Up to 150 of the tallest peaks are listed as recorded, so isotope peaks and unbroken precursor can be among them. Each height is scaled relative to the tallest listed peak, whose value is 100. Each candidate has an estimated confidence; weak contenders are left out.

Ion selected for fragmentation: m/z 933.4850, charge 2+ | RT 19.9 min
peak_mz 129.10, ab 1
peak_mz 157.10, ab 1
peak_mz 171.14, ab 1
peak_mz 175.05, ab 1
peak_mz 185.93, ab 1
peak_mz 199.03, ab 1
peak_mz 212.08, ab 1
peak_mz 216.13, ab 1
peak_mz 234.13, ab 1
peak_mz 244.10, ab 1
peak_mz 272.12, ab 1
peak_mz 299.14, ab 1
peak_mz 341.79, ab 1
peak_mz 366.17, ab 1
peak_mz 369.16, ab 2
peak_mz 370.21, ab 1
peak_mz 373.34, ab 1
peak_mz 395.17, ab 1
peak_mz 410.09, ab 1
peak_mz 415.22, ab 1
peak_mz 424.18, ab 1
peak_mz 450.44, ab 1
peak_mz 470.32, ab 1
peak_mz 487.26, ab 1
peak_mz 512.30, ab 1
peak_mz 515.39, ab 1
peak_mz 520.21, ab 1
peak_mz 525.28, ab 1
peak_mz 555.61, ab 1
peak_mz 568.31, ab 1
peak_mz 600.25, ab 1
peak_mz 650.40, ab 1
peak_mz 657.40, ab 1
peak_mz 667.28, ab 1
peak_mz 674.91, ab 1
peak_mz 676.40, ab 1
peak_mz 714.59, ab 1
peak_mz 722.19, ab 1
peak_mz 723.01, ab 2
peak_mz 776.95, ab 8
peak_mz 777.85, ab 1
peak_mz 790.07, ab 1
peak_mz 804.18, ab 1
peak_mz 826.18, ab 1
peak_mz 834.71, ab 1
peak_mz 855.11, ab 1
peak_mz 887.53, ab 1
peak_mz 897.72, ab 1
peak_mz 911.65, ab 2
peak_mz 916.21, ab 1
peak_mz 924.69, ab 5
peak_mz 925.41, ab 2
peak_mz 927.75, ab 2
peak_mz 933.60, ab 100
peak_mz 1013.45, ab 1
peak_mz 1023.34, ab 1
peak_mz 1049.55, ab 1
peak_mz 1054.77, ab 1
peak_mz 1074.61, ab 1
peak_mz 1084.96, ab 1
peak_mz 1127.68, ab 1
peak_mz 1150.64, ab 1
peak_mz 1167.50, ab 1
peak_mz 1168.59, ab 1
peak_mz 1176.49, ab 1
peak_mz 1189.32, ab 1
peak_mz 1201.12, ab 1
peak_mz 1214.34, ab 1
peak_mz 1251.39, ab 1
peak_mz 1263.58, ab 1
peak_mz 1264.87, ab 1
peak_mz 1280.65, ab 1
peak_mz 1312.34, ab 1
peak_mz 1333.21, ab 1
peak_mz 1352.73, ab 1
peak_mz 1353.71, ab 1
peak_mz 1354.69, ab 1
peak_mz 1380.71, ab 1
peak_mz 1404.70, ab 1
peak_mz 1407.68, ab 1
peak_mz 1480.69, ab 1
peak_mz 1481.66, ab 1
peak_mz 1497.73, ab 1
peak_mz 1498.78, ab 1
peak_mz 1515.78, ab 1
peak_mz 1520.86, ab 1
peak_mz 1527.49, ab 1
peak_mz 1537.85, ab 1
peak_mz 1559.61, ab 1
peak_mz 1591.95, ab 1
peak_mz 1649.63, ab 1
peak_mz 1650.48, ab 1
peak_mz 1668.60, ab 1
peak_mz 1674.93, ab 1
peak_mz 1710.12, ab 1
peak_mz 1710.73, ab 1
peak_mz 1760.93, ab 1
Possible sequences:
  VVDNSALGSTPYHRPPR 99%
Modifications: none; Molecular formula: C81H128N26O25; Matched intensity: 17%; Bond coverage: 10 of 16; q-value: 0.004; Observed mass: 1864.955 Da; Residues the ladder does not order: N4-S5, G8-S9, T10-H13
Fragment ions: y1+ = 175.05, y2+ = 272.12, y3+ = 369.16, y4+ = 525.28, y8++ = 512.30, y10+ = 1167.50, y11+ = 1280.65, y12++ = 676.40, y14++ = 776.95, y15++ = 834.71, b2+ = 199.03, b5+ = 515.39, b14+ = 1497.73, y1-H2O+ = 157.10, y10-NH3+ = 1150.64, y11-NH3+ = 1263.58, b4-H2O+ = 410.09, b6-H2O+ = 568.31, b14-NH3+ = 1480.69, a2+ = 171.14, a5+ = 487.26, a11+ = 1013.45, parent-H2O++ = 924.69, parent-NH3++ = 925.41, y3+ isotope = 370.21, y10+ isotope = 1168.59, b14+ isotope = 1498.78

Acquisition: The sample is from Mus musculus. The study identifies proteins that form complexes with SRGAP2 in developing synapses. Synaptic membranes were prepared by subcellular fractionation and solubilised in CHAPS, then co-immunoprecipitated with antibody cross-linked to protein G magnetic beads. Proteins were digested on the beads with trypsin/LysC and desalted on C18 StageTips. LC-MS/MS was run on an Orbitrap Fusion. Recorded for this sample: strain: Swiss; material: brain synaptic membrane fraction; time: postnatal day 15; extract: co-immunoprecipitation, on-bead tryptic digest. Digestion: trypsin. Run on Orbitrap Fusion, fragmented with HCD. Fragment tolerance: 0.5 m/z.